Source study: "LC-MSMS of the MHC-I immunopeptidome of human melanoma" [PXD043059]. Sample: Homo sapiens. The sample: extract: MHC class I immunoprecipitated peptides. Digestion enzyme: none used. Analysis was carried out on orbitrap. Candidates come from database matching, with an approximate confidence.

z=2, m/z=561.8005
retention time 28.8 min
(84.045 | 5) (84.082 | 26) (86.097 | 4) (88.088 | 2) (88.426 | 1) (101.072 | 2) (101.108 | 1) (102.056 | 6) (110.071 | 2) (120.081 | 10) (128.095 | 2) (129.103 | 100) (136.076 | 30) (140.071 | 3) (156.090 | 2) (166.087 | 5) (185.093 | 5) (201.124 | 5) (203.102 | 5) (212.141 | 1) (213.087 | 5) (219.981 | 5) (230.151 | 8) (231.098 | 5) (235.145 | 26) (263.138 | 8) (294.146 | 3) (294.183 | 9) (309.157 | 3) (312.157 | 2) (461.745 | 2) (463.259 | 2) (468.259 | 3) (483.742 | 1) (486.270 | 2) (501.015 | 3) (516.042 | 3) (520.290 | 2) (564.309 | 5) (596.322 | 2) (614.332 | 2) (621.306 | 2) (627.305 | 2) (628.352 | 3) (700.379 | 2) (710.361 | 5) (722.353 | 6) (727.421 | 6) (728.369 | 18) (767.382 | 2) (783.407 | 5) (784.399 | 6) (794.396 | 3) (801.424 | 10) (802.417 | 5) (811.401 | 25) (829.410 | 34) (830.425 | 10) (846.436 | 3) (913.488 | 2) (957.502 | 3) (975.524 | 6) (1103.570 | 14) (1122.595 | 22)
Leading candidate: ETVRQNTKF
Confidence: near certain
Monoisotopic mass: 1121.5829 Da
Mass error: +3.1 ppm
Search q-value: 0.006
From protein: Lymphoid-specific helicase (HELLS, Q9NRZ9)
Taxon: Homo sapiens
Neutral mass: 1121.586 Da
Peak identities: E-H2O immonium at 84.045; K-NH3 immonium at 84.082; Q immonium at 101.072; K immonium at 101.108; a1 at 102.056; F immonium at 120.081; y1 at 166.087; a2 at 203.102; b2-H2O at 213.087; b2 at 231.098; y2 at 294.183; b3-H2O at 312.157; b4-H2O at 468.259; b4 at 486.270; b5-H2O at 596.322; b5 at 614.332; a6 at 700.379; b6-H2O at 710.361; b6 at 728.369; a7 at 801.424; b7-H2O at 811.401; b7 at 829.410; b8 at 957.502; y8-H2O at 975.524; precursor at 1122.595